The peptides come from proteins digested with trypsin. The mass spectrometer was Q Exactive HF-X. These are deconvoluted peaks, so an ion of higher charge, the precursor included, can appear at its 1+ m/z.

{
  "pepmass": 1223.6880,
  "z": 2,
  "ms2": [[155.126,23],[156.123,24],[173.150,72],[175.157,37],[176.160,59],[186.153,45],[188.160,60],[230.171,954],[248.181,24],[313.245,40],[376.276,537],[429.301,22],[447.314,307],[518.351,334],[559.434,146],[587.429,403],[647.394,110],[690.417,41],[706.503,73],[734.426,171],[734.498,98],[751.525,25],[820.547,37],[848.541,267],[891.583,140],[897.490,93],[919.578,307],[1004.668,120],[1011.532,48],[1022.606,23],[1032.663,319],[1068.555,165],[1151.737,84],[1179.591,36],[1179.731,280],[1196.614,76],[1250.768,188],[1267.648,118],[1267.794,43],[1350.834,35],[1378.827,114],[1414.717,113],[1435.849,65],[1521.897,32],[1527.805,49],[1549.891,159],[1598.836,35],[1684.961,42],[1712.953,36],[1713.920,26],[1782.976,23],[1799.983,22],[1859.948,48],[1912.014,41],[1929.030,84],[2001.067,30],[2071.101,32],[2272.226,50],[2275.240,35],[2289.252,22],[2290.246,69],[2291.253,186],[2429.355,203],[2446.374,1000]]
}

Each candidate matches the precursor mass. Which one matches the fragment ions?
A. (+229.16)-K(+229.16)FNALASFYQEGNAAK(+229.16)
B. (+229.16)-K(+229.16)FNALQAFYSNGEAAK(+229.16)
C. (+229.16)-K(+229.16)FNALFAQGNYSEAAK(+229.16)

The answer is C, (+229.16)-K(+229.16)FNALFAQGNYSEAAK(+229.16).

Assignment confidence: confident
What each peak is: 230.171 (cleaved tag), 376.276 (y1), 429.301 (y2-H2O), 447.314 (y2), 518.351 (y3), 559.434 (a1), 587.429 (b1), 647.394 (y4), 706.503 (a2), 734.426 (y5), 734.498 (b2), 820.547 (a3), 848.541 (b3), 891.583 (a4), 897.490 (y6), 919.578 (b4), 1004.668 (a5), 1011.532 (y7), 1032.663 (b5), 1068.555 (y8), 1151.737 (a6), 1179.591 (y9-NH3), 1179.731 (b6), 1196.614 (y9), 1250.768 (b7), 1267.648 (y10), 1350.834 (a8), 1378.827 (b8), 1414.717 (y11), 1435.849 (b9), 1521.897 (a10), 1527.805 (y12), 1549.891 (b10), 1598.836 (y13), 1684.961 (a11), 1712.953 (b11), 1782.976 (b12-NH3), 1799.983 (b12), 1859.948 (y15), 1912.014 (b13-NH3), 1929.030 (b13), 2071.101 (b15), 2446.374 (parent)